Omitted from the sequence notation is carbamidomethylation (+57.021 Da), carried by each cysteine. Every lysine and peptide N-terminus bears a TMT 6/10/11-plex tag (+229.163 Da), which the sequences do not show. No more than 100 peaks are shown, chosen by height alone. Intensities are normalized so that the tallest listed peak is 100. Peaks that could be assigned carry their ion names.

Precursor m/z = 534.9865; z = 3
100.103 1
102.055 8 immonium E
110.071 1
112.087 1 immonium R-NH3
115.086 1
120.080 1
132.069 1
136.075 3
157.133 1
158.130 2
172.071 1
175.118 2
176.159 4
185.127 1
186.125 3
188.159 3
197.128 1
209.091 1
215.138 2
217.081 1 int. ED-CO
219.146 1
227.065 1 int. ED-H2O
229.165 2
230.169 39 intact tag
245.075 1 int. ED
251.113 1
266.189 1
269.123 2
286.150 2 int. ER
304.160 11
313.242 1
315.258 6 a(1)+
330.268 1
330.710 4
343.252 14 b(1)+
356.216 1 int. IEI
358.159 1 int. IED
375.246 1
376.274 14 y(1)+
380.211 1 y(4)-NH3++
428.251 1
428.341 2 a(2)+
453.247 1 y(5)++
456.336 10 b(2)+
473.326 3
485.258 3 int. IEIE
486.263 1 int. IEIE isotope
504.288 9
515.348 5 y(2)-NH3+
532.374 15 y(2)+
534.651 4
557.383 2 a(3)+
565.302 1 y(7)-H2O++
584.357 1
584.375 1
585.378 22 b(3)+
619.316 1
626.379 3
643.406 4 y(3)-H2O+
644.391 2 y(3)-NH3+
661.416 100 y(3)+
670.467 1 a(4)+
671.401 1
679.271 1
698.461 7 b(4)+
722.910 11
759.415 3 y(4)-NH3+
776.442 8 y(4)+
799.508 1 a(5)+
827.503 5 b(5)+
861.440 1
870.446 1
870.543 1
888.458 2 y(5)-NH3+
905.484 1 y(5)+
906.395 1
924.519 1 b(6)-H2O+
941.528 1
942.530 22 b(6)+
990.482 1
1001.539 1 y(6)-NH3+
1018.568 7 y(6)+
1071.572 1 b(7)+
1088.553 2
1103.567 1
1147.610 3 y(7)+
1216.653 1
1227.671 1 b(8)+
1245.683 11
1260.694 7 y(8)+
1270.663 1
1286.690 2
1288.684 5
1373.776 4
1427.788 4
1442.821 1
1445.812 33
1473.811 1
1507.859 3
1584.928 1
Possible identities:
1. LIEIEDERK, confident, 99%
Calculated monoisotopic mass: 1601.9394 Da
Matched intensity: 67%
Cleavages seen: 8 of 8
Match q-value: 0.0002
Protein: 40S ribosomal protein S6 (NEMVEDRAFT_v1g245093, A7SGC3)
Residues: 15-23
Species: Nematostella vectensis
Order taken from the database: none

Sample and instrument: The origin of the sample is Nematostella vectensis. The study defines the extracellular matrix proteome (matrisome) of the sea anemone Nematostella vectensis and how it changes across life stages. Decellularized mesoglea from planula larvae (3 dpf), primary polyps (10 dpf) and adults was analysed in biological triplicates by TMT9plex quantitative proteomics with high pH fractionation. Sample conditions: material: decellularized mesoglea (extracellular matrix). Digestion of the proteins employed trypsin. These spectra were measured on Q Exactive.